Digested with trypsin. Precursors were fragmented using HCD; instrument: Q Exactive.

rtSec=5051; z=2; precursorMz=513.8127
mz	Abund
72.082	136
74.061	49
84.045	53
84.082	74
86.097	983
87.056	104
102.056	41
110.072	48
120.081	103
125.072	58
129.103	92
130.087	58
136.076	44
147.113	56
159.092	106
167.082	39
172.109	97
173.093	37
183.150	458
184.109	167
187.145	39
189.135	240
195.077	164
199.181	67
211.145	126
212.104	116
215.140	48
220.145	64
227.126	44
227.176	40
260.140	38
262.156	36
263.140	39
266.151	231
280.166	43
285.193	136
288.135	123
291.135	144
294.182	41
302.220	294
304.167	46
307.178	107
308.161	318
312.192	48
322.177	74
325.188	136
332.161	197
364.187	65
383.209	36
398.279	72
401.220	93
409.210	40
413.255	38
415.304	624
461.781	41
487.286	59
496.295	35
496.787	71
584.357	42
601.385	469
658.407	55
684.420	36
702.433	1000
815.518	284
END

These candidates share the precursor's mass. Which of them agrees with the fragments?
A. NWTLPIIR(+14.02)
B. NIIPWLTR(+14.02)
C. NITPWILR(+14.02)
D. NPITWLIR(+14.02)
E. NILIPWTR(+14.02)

Pick D, NPITWLIR(+14.02).

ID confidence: fairly confident
Assigned peaks: 189.135 = y1 | 302.220 = y2 | 415.304 = y3 | 601.385 = y4 | 702.433 = y5 | 815.518 = y6 | 212.104 = b2 | 325.188 = b3 | 172.109 = y1-NH3 | 285.193 = y2-NH3 | 398.279 = y3-NH3 | 584.357 = y4-NH3 | 684.420 = y5-H2O | 195.077 = b2-NH3 | 307.178 = b3-H2O | 308.161 = b3-NH3 | 409.210 = b4-NH3 | 87.056 = a1 | 184.109 = a2 | 183.150 = int(PI-CO) | 187.145 = int(IT-CO) | 199.181 = int(LI-CO) | 211.145 = int(PI) | 215.140 = int(IT) | 227.176 = int(LI) | 260.140 = int(TW-CO) | 288.135 = int(TW) | 294.182 = int(PIT-H2O) | 312.192 = int(PIT) | 383.209 = int(ITW-H2O) | 401.220 = int(ITW) | 413.255 = int(WLI) | 74.061 = Imm-T | 86.097 = Imm-L/I | 159.092 = Imm-W